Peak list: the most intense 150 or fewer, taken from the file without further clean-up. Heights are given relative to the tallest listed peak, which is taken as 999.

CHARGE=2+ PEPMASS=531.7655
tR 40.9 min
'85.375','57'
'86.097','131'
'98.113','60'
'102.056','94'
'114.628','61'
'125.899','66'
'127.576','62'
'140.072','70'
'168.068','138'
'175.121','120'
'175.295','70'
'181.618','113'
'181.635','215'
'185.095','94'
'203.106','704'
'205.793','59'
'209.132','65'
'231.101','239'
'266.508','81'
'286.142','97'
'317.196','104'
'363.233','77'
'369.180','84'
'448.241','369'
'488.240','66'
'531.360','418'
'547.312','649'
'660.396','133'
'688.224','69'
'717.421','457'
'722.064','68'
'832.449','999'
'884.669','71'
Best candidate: TEDGLVMAAR 0.99
Calculated monoisotopic mass: 1061.5175 Da | Intensity explained: 66% | Backbone bonds with an ion: 7 of 9 | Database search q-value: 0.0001 | Precursor neutral mass: 1061.516 Da | Order not fixed by the main ion series: T1-E2
Peak identities: 175.12 -> y1, 317.20 -> y3, 448.24 -> y4, 547.31 -> y5, 660.40 -> y6, 717.42 -> y7, 832.45 -> y8, 231.10 -> b2, 203.11 -> a2, 286.14 -> DGL internal, 86.10 -> imm(L/I), 102.06 -> imm(E)

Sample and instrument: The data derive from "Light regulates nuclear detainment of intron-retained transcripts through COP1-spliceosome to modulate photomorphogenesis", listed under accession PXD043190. The sample was sourced from Arabidopsis thaliana. The sample: genotype: DCS1 overexpression (YFP tag); treatment: immunoprecipitation bait DCS1 (YFP tag). Cleaved with trypsin. Instrument used: Orbitrap Fusion. Fragmentation used: HCD.